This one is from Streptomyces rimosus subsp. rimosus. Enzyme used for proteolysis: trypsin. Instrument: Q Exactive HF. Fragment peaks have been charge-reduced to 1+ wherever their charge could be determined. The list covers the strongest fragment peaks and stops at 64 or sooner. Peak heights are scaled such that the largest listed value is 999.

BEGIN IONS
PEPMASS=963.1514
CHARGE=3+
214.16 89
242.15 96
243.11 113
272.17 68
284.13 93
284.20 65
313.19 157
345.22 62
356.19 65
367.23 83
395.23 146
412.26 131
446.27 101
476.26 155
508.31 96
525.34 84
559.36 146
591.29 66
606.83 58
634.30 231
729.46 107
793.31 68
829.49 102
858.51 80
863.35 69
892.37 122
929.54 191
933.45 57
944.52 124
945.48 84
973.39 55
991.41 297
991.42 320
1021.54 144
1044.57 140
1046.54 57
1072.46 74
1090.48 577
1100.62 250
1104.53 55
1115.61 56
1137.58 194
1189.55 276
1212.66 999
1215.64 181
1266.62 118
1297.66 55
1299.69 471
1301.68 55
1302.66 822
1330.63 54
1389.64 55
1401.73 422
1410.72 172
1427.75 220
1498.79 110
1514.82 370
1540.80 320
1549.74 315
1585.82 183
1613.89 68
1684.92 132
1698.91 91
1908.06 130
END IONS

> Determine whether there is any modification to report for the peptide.
Yes, this peptide carries deamidation on N4.

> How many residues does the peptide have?
28 residues.

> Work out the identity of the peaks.
- 446.27: y4
- 559.36: y5
- 729.46: y7
- 858.51: y8
- 929.54: y9
- 1044.57: y10
- 1115.61: y11
- 1212.66: y12
- 606.83: y12(2+)
- 1299.69: y13
- 1427.75: y14
- 1498.79: y15
- 1585.82: y16
- 1698.91: y17
- 863.35: b8
- 991.41: b9
- 1090.48: b10
- 1189.55: b11
- 1410.72: y14-NH3
- 973.39: b9-H2O
- 1072.46: b10-H2O
- 284.13: int. PAD
- 284.20: int. AVL

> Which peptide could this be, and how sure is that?
TPHN[Deamidated]DEPAQVVLSAQSPADAEAVLGTLR, probability 85%